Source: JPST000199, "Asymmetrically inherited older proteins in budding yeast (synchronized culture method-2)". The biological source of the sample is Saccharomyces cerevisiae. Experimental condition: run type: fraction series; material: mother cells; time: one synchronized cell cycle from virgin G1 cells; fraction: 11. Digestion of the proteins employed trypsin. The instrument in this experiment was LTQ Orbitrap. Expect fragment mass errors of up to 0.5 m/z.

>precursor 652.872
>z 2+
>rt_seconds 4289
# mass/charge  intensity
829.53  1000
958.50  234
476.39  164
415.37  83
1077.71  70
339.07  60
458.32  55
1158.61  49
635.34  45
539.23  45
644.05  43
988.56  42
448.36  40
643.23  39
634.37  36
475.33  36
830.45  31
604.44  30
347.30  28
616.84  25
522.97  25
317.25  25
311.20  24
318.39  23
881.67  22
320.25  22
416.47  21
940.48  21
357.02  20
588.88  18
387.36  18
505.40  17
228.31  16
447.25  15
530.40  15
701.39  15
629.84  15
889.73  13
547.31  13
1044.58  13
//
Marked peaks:
347.30: y3
505.40: y5
829.53: y8
415.37: y8 2+
320.25: b3
476.39: b4
958.50: b9
1158.61: b11
458.32: b4-H2O
940.48: b9-H2O
448.36: a4
644.05: prec-H2O 2+
830.45: y8 isotope
Candidate peptides:
#1 TSMRVKPSASLK (85%)
Matched intensity: 71% | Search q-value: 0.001 | Taxon: Saccharomyces cerevisiae | Precursor neutral mass: 1303.729 Da